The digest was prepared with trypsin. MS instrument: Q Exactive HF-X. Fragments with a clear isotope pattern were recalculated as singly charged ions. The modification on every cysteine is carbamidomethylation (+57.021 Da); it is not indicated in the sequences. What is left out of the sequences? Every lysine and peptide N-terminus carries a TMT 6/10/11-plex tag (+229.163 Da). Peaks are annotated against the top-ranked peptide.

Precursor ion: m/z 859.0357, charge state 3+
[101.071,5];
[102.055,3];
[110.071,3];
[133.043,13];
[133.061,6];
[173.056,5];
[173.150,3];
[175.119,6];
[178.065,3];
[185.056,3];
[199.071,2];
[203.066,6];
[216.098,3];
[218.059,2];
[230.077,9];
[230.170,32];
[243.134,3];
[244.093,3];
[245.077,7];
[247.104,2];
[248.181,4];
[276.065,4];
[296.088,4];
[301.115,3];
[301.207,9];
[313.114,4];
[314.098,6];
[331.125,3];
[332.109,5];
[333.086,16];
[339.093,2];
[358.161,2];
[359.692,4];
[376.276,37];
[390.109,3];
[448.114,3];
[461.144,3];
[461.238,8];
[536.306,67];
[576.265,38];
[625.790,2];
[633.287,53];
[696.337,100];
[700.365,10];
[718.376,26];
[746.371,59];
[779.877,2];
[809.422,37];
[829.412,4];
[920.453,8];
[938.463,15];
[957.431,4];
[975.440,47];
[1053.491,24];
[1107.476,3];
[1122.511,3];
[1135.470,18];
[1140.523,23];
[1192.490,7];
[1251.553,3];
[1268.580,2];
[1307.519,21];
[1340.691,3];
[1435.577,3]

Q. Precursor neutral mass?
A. The calculation (m/z − 1.00728) × 3 returns 2574.085 Da.

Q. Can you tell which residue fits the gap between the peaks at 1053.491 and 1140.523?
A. The residue matching the gap of 87.032 is serine (S), residue mass 87.032.

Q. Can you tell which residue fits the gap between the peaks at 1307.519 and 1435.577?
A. Measured gap 128.058 versus residue mass 128.059: a match to glutamine (Q).

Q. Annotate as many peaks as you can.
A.
  696.34 y3
  536.31 y2
  746.37 b5
  633.29 b4
  975.44 b7
  576.27 b3
  809.42 y4
  376.28 y1
  230.17 whole tag
  718.38 a5
  1053.49 y6
  1140.52 y7
  1307.52 b10
  1135.47 b8
  333.09 internal-CDG
  938.46 y5
  133.04 immonium C(cam)
  230.08 internal-ND
  301.21 b1
  461.24 b2
  920.45 y5-H2O
  1192.49 b9
  245.08 internal-DE
  203.07 internal-SD
  314.10 internal-SDE-H2O
  332.11 internal-SDE
  101.07 immonium Q
  173.06 internal-DG
  957.43 b7-H2O
  313.11 internal-DQS-H2O
  276.07 internal-CD
  301.12 internal-GDQ
  185.06 internal-SD-H2O
  461.14 internal-CGDQ
  331.13 internal-DQS
  1251.55 y8-NH3
  1107.48 a8
  244.09 internal-DQ
  102.06 immonium E
  1435.58 b11
  216.10 internal-QS
  390.11 internal-NDC
  243.13 internal-EL
  448.11 internal-DCGD
  1122.51 y7-H2O
  218.06 internal-CG
  1268.58 y8
  625.79 y8-H2O++
  358.16 internal-DEL

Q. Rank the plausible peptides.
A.
1. ACDGINDCGDQSDELCCK (0.99)

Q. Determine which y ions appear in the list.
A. y1, y2, y3, y4, y5, y6, y7 and y8.